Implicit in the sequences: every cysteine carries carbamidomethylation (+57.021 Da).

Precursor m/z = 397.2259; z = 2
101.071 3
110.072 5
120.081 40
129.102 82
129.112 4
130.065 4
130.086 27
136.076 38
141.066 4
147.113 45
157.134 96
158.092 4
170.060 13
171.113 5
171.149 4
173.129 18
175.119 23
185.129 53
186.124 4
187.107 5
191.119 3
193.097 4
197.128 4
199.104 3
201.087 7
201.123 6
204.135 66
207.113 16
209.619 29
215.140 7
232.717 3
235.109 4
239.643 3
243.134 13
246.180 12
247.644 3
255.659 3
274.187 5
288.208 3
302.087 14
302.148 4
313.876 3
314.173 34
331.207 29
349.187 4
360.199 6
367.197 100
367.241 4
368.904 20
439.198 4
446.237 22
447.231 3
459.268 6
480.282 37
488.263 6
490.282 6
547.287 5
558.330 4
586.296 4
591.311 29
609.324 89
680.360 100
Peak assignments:
| m/z | ion |
|---|---|
| 147.113 | y1 |
| 204.135 | y2 |
| 367.197 | y3 |
| 480.282 | y4 |
| 609.324 | y5 |
| 680.360 | y6 |
| 185.129 | b2 |
| 314.173 | b3 |
| 129.102 | y1-H2O |
| 130.086 | y1-NH3 |
| 186.124 | y2-H2O |
| 187.107 | y2-NH3 |
| 349.187 | y3-H2O |
| 591.311 | y5-H2O |
| 157.134 | a2 |
| 201.087 | internal AE |
| 215.140 | internal EI-CO |
| 243.134 | internal EI |
| 136.076 | imm(Y) |
Top candidate: LAEIYGK
Confidence: firm, 99%
Mods: none | Monoisotopic mass: 792.4382 Da | Intensity explained: 69% | Backbone bonds with an ion: 6 of 6 | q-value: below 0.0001 | Protein's organism: Liquorilactobacillus hordei | Measured neutral mass: 792.437 Da | Stretches of unproven order: none

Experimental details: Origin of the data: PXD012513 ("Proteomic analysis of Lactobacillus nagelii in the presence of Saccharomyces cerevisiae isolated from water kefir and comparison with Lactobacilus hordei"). Sample conditions: organism: Liquorilactobacillus hordei; strain: TMW 1.1822; material: whole culture cells; treatment: none (single culture); time: 10 hour; medium: water kefir medium. The protease here was trypsin. Fragment spectra were generated by HCD and measured on Q Exactive HF.